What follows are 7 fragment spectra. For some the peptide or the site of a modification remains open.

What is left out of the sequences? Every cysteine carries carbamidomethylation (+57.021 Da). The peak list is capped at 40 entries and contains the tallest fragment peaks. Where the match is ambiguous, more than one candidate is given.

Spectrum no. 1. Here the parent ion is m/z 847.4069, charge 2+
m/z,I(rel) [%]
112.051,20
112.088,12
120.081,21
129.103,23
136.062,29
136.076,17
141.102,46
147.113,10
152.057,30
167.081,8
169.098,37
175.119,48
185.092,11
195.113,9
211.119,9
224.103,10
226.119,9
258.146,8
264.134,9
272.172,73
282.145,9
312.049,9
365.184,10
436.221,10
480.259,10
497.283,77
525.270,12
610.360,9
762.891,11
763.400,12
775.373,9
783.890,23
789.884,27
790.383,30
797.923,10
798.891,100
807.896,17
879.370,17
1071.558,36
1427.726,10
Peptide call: APPSTAPGASASFVT(ph)PR (prob. 60%) or APPSTAPGAS(ph)ASFVTPR (prob. 15%) or APPSTAPGASAS(ph)FVTPR (prob. 15%)
These differ only in where the modification sits.
Taxon: Neurospora crassa
Identified fragments under the best match:
112.09 → imm R-NH3
120.08 → imm F
141.10 → a2
169.10 → b2
175.12 → y1
226.12 → APG internal
264.13 → PPS-H2O internal
272.17 → y2
282.15 → PPS internal
436.22 → b5-H2O
525.27 → b6
762.89 → y16-H3PO4++
1071.56 → y11-H3PO4
1427.73 → y15-H3PO4

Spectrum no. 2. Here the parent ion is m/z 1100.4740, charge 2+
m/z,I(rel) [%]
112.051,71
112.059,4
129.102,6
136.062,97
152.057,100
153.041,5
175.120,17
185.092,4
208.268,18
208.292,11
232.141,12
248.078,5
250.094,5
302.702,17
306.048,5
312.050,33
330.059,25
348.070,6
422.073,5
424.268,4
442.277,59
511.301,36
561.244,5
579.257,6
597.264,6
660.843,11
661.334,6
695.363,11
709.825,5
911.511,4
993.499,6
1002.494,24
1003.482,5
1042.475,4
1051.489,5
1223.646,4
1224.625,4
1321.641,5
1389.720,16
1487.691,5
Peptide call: AGPSSSGAPS(ph)PTNGGSAKS(ph)PLGR (prob. 70%) or AGPS(ph)SSGAPSPTNGGSAKS(ph)PLGR (prob. 5%) or AGPSSS(ph)GAPSPTNGGSAKS(ph)PLGR (prob. 5%) or AGPSS(ph)SGAPSPTNGGSAKS(ph)PLGR (prob. 5%)
These differ only in where the modification sits.
Taxon: Neurospora crassa
Identified fragments under the best match:
175.12 → y1
232.14 → y2
424.27 → y4-H2O
442.28 → y4
511.30 → y5-H3PO4
597.26 → b8-H2O
911.51 → y10-H3PO4
1051.49 → p-H3PO4++
1223.65 → y13-H3PO4
1321.64 → y13
1487.69 → y15-H3PO4

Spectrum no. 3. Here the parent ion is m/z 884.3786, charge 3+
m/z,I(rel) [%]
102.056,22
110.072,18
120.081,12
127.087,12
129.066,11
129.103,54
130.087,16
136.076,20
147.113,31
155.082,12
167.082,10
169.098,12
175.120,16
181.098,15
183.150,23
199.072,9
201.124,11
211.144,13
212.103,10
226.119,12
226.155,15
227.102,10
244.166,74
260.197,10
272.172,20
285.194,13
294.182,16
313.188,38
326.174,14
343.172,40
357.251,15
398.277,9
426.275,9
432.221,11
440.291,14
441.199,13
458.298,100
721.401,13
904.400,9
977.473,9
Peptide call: AGEPIDDLENVEEDEDS(ph)EVELPK (prob. 60%) or other (prob. 40%)
Identified fragments:
102.06 → imm E
129.07 → b2
129.10 → y1-H2O
130.09 → y1-NH3
147.11 → y1
226.16 → y2-H2O
244.17 → y2
326.17 → PID internal
357.25 → y3
441.20 → PIDD internal

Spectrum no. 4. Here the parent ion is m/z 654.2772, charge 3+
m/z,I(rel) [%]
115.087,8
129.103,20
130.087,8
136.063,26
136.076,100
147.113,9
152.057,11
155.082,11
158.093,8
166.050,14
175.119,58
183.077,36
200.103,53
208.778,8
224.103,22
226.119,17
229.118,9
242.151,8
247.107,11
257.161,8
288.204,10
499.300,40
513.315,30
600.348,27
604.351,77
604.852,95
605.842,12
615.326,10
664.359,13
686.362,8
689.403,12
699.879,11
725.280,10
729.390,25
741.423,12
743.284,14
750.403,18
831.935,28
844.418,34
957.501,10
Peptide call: T(ph)ASGEEDAYLDESPQLR (prob. 55%) or TAS(ph)GEEDAYLDESPQLR (prob. 30%) or TASGEEDAY(ph)LDESPQLR (prob. 15%)
These differ only in where the modification sits.
Taxon: Neurospora crassa
Identified fragments under the best match:
136.08 → imm Y
155.08 → b2-H3PO4
158.09 → y1-NH3
175.12 → y1
257.16 → y4++
288.20 → y2
513.32 → y4
600.35 → y5
729.39 → y6
743.28 → b8-H3PO4
844.42 → y7
957.50 → y8

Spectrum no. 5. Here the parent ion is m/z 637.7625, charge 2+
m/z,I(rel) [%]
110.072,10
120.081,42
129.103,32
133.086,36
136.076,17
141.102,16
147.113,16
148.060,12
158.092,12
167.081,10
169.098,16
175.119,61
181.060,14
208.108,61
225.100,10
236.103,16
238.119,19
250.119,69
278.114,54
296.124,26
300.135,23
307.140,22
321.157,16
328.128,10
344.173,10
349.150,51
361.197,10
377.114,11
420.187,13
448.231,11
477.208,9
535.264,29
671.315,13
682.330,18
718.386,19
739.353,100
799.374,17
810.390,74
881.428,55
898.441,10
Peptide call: (ac)-SS(ph)PAAGFSSWR (prob. 85%) or (ac)-S(ph)SPAAGFSSWR (prob. 15%)
These differ only in where the modification sits.
Modified residues: acetylation on the N-terminus and phosphorylation on S2
Taxon: Neurospora crassa
Identified fragments under the best match:
120.08 → imm F
141.10 → PA-CO internal
158.09 → y1-NH3
169.10 → PA internal
175.12 → y1
296.12 → b3-H3PO4
344.17 → y2-NH3
361.20 → y2
448.23 → y3
535.26 → y4
682.33 → y5
739.35 → y6
810.39 → y7
881.43 → y8

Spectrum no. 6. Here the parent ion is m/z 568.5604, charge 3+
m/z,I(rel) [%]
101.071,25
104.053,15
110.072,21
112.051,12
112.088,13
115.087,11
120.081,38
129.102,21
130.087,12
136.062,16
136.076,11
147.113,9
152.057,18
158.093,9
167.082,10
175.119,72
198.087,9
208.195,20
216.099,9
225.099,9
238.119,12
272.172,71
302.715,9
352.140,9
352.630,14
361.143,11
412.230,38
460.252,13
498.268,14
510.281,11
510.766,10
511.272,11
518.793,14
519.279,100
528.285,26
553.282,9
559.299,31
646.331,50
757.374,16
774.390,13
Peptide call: MM(ox)HSNSQQSFAS(ph)PR (prob. 55%) or M(ox)MHSNSQQSFAS(ph)PR (prob. 45%)
These differ only in where the modification sits.
Taxon: Neurospora crassa
Identified fragments under the best match:
101.07 → imm Q
104.05 → imm M
110.07 → imm H
112.09 → imm R-NH3
120.08 → imm F
158.09 → y1-NH3
175.12 → y1
198.09 → SQ-H2O internal
216.10 → SQ internal
225.10 → HS internal
272.17 → y2
352.63 → b6++
412.23 → y4-H3PO4
559.30 → y5-H3PO4
646.33 → y6-H3PO4
774.39 → y7-H3PO4

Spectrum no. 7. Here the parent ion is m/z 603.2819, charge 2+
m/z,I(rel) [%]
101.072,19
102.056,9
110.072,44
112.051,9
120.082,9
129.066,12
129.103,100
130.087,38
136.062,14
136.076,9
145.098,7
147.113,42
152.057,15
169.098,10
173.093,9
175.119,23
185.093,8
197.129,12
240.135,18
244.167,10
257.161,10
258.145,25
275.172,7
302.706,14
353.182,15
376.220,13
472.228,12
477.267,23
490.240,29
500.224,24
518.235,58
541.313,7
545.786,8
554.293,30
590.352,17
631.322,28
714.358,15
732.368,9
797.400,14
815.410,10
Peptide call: (pyro)-QISS(ph)HITTQK (prob. 70%) or (pyro)-QIS(ph)SHITTQK (prob. 30%)
These differ only in where the modification sits.
Taxon: Neurospora crassa
Identified fragments under the best match:
101.07 → imm Q
110.07 → imm H
129.10 → y1-H2O
130.09 → y1-NH3
147.11 → y1
197.13 → a2
257.16 → y2-H2O
258.15 → y2-NH3
275.17 → y2
376.22 → y3
477.27 → y4
518.24 → b5-H3PO4
554.29 → p-H3PO4++
590.35 → y5
631.32 → b6-H3PO4
732.37 → b7-H3PO4

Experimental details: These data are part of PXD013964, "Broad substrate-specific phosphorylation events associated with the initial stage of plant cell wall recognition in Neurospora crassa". This one is from Neurospora crassa. Protease: trypsin. The spectra were recorded on Q Exactive.